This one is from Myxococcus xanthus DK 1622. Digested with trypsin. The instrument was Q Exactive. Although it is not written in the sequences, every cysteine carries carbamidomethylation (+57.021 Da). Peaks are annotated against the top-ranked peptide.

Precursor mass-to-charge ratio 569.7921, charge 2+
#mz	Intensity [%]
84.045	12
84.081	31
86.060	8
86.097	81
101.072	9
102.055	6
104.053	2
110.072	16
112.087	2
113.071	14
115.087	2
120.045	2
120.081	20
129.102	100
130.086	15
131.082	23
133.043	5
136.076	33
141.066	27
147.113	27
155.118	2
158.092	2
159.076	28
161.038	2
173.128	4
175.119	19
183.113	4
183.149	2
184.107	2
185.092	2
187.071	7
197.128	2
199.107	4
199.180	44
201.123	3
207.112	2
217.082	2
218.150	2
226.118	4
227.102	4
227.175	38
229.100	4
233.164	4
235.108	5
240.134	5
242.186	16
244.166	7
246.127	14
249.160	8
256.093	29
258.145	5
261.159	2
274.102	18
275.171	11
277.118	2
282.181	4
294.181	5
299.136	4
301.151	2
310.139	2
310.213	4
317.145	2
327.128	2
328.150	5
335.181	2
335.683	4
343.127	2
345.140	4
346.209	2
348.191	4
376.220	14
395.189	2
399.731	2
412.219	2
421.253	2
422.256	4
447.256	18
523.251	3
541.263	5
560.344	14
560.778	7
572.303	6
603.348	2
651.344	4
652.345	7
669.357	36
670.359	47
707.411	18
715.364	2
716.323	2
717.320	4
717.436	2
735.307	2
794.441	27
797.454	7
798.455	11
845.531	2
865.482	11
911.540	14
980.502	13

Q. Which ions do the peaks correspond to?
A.
| m/z | ion |
|---|---|
| 147.11 | y1 |
| 218.15 | y2 |
| 275.17 | y3 |
| 376.22 | y4 |
| 447.26 | y5 |
| 560.34 | y6 |
| 707.41 | y7 |
| 794.44 | y8 |
| 865.48 | y9 |
| 980.50 | y10 |
| 159.08 | b2 |
| 274.10 | b3 |
| 345.14 | b4 |
| 129.10 | y1-H2O |
| 130.09 | y1-NH3 |
| 201.12 | y2-NH3 |
| 258.15 | y3-NH3 |
| 141.07 | b2-H2O |
| 256.09 | b3-H2O |
| 327.13 | b4-H2O |
| 131.08 | a2 |
| 317.15 | a4 |
| 301.15 | internal ATGA |
| 348.19 | internal SFI |
| 84.08 | K-NH3 immonium |
| 86.10 | L/I immonium |
| 120.08 | F immonium |

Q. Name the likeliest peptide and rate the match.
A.
  GTDASFIATGAK (prob. 99%)

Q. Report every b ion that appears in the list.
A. b2, b3 and b4.

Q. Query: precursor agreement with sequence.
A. Theoretical m/z 569.7906; mass error +2.7 ppm.

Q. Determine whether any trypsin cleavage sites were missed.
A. No site was missed.